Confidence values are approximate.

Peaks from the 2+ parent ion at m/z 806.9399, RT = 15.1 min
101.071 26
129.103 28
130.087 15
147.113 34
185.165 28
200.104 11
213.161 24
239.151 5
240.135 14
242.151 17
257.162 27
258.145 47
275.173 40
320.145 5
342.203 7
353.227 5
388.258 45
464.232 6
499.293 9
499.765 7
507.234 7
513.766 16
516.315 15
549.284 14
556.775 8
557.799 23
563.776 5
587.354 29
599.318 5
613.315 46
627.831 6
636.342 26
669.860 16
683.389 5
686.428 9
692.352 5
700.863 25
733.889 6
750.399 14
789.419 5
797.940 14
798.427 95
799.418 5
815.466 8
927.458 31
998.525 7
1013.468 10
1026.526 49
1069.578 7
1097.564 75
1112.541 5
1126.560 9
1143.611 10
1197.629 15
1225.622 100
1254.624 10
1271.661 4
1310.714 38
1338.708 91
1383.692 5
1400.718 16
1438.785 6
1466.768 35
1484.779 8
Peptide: IVEQGRDEVAQLQK (prob. 99%)
Mods: none | Chemical formula: C68H117N21O24 | Theoretical neutral mass: 1611.8580 Da | Precursor mass error: +4.5 ppm | Bond coverage: 12 of 13 | Precursor neutral mass: 1611.865 Da | Stretches of unproven order: G5-R6
Peak labels:
147.11,y1
275.17,y2
388.26,y3
516.32,y4
587.35,y5
686.43,y6
815.47,y7
1143.61,y10
636.34,y11(2+)
1400.72,y12
700.86,y12(2+)
750.40,y13(2+)
213.16,b2
342.20,b3
683.39,b6
927.46,b8
464.23,b8(2+)
1026.53,b9
513.77,b9(2+)
1097.56,b10
549.28,b10(2+)
1225.62,b11
613.32,b11(2+)
1338.71,b12
669.86,b12(2+)
1466.77,b13
733.89,b13(2+)
129.10,y1-18
130.09,y1-17
257.16,y2-18
258.15,y2-17
499.29,y4-17
1069.58,y9-17
627.83,y11-17(2+)
1383.69,y12-17
692.35,y12-17(2+)
185.17,a2
998.53,a9
1197.63,a11
1310.71,a12
797.94,p-18(2+)
798.43,p-17(2+)
200.10,int(AQ)
242.15,int(QL)
101.07,imm. Q

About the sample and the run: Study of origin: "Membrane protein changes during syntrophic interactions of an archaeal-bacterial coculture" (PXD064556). The study covers Nitratidesulfovibrio vulgaris str. Hildenborough and Methanococcus maripaludis S2. The sample: material: whole cells; medium: CCMA medium, anaerobic, 37 °C; time: stationary phase. Digestion of the proteins employed trypsin. Tandem mass spectra were obtained on Orbitrap Exploris 480 by means of HCD fragmentation.